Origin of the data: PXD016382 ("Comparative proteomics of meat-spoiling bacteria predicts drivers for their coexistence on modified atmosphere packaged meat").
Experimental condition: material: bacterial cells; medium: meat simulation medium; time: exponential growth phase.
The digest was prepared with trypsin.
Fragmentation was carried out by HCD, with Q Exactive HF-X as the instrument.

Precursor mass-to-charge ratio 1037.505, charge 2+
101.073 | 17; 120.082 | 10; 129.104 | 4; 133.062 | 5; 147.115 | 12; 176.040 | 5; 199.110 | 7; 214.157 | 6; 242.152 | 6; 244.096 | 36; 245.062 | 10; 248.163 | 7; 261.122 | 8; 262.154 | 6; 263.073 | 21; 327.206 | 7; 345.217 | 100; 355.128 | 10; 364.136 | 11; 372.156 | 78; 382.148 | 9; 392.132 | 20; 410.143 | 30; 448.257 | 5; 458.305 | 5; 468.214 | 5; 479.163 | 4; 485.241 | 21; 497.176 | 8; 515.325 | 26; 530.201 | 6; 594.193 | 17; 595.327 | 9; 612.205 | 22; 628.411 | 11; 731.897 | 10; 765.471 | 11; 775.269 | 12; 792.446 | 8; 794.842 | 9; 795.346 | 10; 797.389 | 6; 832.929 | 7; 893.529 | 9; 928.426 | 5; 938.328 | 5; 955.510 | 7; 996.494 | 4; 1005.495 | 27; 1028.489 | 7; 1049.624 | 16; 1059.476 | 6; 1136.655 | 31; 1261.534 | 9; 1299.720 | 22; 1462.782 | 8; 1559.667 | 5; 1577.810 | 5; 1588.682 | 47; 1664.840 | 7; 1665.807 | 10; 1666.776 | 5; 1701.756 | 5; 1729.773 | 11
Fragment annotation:
m/z 101.073: imm. Q
m/z 120.082: imm. F
m/z 129.104: y1-H2O
m/z 147.115: y1
m/z 176.040: b1
m/z 199.110: int. PT
m/z 245.062: b2-H2O
m/z 248.163: y2
m/z 263.073: b2
m/z 327.206: y3-H2O
m/z 345.217: y3
m/z 382.148: a3
m/z 392.132: b3-H2O
m/z 410.143: b3
m/z 458.305: y4
m/z 479.163: b4-H2O
m/z 497.176: b4
m/z 515.325: y5
m/z 594.193: b5-H2O
m/z 612.205: b5
m/z 628.411: y6
m/z 731.897: y13^2
m/z 765.471: y7
m/z 775.269: b6
m/z 832.929: y15^2
m/z 893.529: y8
m/z 938.328: b7
m/z 1005.495: prec-CH4SO^2
m/z 1028.489: prec-H2O^2
m/z 1049.624: y10
m/z 1136.655: y11
m/z 1299.720: y12
m/z 1462.782: y13
m/z 1559.667: b13
m/z 1577.810: y14
m/z 1664.840: y15
m/z 1729.773: b15
Potential peptides: {"(+27.99)-M(+15.99)SFSDYYSGVQHIGIPTK": 0.55, "M(+15.99)S(+27.99)FSDYYSGVQHIGIPTK": 0.30}
Localization is not certain.
Neutral mass: 2072.995 Da